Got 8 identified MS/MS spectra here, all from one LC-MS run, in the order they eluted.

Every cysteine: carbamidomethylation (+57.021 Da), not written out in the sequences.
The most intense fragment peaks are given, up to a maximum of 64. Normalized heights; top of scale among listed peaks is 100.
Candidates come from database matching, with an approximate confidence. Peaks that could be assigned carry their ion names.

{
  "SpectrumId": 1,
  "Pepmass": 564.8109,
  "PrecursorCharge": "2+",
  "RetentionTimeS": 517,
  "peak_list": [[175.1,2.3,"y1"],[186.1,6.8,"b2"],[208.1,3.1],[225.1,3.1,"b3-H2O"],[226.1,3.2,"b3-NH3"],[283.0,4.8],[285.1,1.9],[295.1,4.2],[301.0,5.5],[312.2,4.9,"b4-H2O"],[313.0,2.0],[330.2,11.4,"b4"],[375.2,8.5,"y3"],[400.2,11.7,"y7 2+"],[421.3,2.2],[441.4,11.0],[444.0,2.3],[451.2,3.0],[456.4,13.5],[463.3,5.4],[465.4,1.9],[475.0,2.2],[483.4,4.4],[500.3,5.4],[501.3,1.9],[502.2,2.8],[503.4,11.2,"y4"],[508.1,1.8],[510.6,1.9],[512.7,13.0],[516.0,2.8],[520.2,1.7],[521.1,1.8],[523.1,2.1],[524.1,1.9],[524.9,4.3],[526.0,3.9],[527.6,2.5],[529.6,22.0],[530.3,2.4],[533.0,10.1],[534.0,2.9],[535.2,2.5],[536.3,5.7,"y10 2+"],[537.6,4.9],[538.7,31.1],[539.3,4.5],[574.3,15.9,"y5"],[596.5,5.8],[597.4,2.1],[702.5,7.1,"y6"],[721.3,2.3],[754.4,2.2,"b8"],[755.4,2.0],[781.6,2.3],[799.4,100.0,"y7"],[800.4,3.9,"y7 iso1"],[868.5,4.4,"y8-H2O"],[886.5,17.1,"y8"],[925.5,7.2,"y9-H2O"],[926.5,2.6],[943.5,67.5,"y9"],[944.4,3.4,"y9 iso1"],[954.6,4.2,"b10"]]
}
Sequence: GKGSPQAQTVR - very strong
Mods: none
Cleavages seen: 9 of 10
Measured neutral mass: 1127.607 Da

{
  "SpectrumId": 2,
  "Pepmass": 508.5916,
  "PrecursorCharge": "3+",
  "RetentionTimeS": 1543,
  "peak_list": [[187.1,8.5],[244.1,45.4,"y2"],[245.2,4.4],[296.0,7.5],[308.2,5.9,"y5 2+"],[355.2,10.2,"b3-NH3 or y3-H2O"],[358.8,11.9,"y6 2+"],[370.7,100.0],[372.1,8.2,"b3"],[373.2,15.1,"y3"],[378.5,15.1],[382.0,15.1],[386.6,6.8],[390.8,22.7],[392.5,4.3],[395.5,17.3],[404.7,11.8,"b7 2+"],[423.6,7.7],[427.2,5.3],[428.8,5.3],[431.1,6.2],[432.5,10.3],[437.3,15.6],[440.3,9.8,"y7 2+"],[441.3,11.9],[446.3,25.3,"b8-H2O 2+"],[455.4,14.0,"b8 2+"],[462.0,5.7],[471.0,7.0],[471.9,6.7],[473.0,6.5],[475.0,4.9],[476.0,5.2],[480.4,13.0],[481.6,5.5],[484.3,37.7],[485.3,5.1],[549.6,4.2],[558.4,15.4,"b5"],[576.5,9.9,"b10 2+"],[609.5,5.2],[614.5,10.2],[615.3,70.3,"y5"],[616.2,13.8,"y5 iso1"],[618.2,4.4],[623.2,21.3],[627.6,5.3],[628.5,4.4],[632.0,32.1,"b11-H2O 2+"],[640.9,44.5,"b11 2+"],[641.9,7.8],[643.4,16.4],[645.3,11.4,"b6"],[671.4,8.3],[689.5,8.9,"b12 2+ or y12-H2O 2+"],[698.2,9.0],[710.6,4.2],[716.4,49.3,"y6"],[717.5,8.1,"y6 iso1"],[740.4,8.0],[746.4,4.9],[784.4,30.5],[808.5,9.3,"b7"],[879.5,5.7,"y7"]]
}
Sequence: KKDEGSYTLEEPK - very strong
Mods: none
Cleavages seen: 7 of 12
Measured neutral mass: 1522.753 Da

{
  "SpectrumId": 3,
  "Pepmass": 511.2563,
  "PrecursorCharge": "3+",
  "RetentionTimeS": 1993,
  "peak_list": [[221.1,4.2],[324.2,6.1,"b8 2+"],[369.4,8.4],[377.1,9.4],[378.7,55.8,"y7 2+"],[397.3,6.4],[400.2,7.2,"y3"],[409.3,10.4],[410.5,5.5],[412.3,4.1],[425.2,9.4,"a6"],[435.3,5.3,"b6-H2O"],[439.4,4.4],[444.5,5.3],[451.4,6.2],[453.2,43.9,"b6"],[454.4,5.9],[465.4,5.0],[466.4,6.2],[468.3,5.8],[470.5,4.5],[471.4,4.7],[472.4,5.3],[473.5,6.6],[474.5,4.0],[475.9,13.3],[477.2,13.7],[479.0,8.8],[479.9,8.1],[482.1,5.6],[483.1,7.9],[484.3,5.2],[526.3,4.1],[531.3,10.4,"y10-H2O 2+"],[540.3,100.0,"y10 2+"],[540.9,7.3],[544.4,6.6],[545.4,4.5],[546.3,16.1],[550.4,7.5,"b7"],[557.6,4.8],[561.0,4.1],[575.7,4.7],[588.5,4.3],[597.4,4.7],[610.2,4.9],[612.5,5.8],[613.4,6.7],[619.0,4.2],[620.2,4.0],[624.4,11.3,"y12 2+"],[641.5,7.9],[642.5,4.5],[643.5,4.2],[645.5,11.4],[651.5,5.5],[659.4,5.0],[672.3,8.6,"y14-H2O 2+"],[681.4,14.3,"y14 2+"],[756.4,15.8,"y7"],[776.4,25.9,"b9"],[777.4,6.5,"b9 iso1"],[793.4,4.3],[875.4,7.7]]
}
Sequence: GLGGPAPPEPDSGPQR - very strong
Mods: none
Cleavages seen: 7 of 15
Measured neutral mass: 1530.747 Da

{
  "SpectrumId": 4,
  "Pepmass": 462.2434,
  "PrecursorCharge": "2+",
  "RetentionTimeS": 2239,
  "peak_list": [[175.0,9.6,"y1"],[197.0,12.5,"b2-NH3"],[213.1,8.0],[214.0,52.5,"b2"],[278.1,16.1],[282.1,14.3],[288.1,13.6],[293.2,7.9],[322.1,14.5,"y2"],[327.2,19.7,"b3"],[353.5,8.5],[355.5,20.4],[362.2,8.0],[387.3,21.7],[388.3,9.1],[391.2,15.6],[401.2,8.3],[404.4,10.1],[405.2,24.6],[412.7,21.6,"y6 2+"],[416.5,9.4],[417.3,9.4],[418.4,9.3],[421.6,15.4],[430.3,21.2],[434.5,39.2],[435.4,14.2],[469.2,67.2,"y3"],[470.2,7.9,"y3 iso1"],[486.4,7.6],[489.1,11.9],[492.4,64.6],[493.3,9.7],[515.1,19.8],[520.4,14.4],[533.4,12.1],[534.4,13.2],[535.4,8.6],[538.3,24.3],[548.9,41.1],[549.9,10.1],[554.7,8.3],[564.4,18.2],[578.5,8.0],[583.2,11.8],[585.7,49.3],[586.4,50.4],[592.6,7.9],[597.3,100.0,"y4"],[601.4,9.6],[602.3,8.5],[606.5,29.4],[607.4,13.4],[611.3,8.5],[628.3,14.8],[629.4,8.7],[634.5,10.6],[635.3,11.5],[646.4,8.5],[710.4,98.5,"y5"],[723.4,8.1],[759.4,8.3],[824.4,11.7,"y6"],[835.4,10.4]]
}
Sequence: VNIQFM(+15.99)R - very strong
Mods: oxidation on M6
Cleavages seen: 6 of 6
Measured neutral mass: 922.472 Da

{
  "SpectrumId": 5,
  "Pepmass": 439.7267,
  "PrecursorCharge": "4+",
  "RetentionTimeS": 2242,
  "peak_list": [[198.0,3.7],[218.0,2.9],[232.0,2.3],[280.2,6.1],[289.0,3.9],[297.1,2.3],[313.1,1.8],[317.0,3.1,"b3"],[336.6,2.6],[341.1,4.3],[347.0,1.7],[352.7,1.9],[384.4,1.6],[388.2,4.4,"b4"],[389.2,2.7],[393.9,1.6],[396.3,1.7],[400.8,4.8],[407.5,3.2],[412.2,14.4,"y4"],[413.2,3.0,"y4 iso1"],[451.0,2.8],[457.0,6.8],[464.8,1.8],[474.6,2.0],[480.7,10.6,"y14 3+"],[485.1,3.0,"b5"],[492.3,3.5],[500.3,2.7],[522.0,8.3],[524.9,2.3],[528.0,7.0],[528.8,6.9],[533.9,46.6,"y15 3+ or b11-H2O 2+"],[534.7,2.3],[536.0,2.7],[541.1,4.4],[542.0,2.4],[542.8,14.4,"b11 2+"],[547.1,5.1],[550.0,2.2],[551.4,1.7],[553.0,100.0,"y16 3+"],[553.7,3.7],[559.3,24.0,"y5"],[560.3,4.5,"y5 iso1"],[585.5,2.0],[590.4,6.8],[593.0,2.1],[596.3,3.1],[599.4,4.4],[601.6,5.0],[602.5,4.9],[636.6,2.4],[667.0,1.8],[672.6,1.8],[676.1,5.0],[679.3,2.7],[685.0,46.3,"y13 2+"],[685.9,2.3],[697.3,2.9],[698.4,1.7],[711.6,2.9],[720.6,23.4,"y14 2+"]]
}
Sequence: VGCAPSKGPETLFAGHK - very strong
Mods: only the fixed ones
Cleavages seen: 7 of 16
Measured neutral mass: 1754.878 Da

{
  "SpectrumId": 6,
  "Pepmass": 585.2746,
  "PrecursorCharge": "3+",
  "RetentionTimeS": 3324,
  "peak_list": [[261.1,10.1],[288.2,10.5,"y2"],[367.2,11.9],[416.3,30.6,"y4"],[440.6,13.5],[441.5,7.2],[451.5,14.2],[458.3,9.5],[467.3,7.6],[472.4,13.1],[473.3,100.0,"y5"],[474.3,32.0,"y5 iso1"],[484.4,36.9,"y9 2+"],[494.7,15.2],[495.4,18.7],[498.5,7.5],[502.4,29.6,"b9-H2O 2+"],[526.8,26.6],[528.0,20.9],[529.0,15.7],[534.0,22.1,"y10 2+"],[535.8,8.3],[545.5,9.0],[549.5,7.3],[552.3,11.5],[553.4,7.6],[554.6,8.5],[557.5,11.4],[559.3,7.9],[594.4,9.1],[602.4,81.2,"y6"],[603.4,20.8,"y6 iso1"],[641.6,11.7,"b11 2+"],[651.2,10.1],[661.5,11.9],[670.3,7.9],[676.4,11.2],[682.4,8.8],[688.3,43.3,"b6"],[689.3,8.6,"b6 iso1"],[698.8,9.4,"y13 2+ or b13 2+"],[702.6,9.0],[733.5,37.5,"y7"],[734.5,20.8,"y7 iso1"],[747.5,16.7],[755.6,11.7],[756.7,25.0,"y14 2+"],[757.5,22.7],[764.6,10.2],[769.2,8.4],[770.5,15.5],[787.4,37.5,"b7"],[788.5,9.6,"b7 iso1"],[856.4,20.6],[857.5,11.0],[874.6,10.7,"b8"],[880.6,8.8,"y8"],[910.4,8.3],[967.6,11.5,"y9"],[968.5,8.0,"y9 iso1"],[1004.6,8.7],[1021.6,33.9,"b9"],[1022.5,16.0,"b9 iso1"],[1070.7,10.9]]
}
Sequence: LEDTNDVSFMEGGALR - very strong
Mods: none
Cleavages seen: 9 of 15
Measured neutral mass: 1752.802 Da

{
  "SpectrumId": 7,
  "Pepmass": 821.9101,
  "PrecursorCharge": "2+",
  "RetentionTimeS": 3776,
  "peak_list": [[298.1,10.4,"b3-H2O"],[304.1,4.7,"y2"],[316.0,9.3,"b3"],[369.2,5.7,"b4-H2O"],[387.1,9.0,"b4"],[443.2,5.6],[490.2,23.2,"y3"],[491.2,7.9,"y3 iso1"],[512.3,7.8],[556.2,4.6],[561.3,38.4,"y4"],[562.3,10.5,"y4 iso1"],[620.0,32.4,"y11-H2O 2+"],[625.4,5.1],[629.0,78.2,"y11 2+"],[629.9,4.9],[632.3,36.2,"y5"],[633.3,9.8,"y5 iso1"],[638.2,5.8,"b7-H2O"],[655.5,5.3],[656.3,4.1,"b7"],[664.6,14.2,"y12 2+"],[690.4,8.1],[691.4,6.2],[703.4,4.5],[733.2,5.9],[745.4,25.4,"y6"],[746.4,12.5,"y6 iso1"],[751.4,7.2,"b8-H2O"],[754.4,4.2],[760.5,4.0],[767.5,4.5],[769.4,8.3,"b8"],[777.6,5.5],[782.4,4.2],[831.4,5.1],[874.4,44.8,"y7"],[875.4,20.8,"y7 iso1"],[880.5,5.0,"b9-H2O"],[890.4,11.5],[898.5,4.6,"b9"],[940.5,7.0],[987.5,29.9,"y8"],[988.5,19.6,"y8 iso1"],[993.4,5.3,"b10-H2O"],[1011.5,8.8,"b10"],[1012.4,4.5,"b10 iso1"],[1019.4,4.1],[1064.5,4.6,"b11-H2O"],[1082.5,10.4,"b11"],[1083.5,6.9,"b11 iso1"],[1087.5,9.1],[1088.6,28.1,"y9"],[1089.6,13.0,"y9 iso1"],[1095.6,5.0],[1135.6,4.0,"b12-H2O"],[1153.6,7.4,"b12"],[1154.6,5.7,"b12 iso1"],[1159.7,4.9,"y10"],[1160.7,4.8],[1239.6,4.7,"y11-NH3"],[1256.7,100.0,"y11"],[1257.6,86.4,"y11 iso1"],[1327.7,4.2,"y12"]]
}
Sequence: EDAAPATLELAAWER - very strong
Mods: none
Cleavages seen: 11 of 14
Measured neutral mass: 1641.806 Da

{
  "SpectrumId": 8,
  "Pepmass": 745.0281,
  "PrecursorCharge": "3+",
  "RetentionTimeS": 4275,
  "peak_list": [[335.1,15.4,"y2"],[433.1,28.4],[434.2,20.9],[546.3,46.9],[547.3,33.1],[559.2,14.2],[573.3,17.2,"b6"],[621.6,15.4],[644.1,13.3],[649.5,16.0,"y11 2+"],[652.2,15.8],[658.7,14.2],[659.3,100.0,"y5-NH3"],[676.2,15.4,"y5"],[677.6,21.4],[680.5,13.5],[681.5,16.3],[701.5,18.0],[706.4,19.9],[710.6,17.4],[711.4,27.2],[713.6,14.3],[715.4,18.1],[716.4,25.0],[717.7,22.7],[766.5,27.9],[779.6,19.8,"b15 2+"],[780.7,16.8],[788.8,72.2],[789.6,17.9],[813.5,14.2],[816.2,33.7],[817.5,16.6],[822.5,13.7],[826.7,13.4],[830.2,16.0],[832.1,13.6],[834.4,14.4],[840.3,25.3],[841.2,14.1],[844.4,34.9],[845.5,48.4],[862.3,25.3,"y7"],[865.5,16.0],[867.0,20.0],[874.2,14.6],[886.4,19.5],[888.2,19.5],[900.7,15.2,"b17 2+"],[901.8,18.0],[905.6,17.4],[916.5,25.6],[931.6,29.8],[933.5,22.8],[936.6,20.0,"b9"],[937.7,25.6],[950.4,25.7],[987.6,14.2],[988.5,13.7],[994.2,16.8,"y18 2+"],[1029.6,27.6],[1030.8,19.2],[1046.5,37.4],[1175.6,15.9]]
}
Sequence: FVAAALSYITCSSEGELVCR - strong
Mods: only the fixed ones
Cleavages seen: 7 of 19
Measured neutral mass: 2232.062 Da

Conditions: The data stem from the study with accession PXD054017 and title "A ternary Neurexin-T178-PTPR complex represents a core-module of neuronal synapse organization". Organisms in this study: Mus musculus and Rattus norvegicus. Recorded for this sample: material: brain membrane fraction; treatment: affinity purification with anti-NRX1-3; method: Orbitrap Elite, CID top10. The protease used was trypsin. The technique used to fragment the peptides was CID. Fragment masses are of low resolution, good to about 0.5 m/z.